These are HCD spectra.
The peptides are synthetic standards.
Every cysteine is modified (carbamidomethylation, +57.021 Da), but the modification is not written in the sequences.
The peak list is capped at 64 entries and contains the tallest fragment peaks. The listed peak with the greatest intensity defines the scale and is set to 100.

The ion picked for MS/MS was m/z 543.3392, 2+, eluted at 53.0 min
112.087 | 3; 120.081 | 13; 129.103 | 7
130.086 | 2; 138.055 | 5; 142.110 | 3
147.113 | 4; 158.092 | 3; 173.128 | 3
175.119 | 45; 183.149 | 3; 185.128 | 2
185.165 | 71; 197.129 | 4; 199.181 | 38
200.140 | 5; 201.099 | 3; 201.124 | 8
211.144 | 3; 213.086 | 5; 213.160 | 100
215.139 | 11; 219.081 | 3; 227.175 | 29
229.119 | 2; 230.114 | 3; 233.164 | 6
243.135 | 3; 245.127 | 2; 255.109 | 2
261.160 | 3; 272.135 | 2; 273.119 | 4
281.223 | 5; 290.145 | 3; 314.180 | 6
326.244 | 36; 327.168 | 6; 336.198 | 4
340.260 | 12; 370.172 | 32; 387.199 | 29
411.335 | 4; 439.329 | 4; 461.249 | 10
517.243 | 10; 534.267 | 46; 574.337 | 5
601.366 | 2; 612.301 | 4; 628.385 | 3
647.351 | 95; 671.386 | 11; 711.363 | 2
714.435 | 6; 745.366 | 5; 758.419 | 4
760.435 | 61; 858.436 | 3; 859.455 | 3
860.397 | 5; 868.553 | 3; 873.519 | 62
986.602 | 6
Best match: VLLILFPDR
Assignment confidence: near certain
Other contenders: n/a
Modifications: none; Elemental formula: C53H88N12O12; Calculated monoisotopic mass: 1084.6645 Da; Intensity explained: 81%; Bonds covered: 8 of 8; Order not fixed by the main ion series: none
Annotated peaks:
mz,ion
175.119,y1
290.145,y2
387.199,y3
534.267,y4
647.351,y5
760.435,y6
873.519,y7
986.602,y8
213.160,b2
326.244,b3
439.329,b4
158.092,y1-NH3
272.135,y2-H2O
273.119,y2-NH3
370.172,y3-NH3
517.243,y4-NH3
185.165,a2
411.335,a4
199.181,LL-CO internal
213.086,PD internal
227.175,LL internal
233.164,LF-CO internal
245.127,FP internal
261.160,LF internal
340.260,LLI internal
112.087,imm R-NH3
120.081,imm F